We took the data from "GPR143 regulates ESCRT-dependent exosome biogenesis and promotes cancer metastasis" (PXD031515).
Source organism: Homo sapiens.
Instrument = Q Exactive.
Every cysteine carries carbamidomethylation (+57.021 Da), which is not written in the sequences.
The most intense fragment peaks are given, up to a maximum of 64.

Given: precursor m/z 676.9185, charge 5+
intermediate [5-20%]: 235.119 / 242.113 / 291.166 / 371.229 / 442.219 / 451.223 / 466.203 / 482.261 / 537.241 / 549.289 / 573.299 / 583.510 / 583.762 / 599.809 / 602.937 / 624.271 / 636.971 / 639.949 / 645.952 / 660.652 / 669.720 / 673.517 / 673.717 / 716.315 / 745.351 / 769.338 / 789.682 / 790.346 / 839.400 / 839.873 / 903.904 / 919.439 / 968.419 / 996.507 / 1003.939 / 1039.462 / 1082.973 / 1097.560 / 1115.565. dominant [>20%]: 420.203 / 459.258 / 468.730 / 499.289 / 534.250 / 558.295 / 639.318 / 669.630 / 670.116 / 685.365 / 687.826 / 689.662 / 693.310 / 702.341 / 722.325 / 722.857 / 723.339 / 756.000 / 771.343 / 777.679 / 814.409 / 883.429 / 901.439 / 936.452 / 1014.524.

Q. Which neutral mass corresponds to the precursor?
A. First m/z − 1.00728, then × 5: 3379.556 Da.

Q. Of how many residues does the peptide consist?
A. 31 residues in total.

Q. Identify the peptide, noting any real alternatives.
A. KEIQWESLTTSAAEGAHPS[Phospho]PLMPHENPASGK [0.99]

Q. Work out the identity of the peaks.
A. 235.119 int(HP), 291.166 y3, 371.229 b3, 420.203 y8++, 451.223 b7++, 459.258 y5, 468.730 y9++, 482.261 b4-NH3, 499.289 b4, 534.250 y10++, 549.289 b9-H2O++, 558.295 b9++, 573.299 y6, 599.809 b10-H2O++, 602.937 y17+++, 639.318 y12++, 645.952 y18+++, 669.630 y19+++, 673.517 prec-NH3^5, 673.717 prec-NH3^5 isotope, 685.365 b5, 693.310 y20+++, 702.341 y7, 722.325 y21+++, 756.000 y22+++, 771.343 y14++, 789.682 y23+++, 814.409 b6, 839.400 y8, 839.873 y15++, 883.429 b7-H2O, 901.439 b7, 903.904 y17++, 936.452 y9, 968.419 y18++, 996.507 b8-H2O, 1003.939 y19++, 1014.524 b8, 1039.462 y20++, 1082.973 y21++, 1097.560 b9-H2O, 1115.565 b9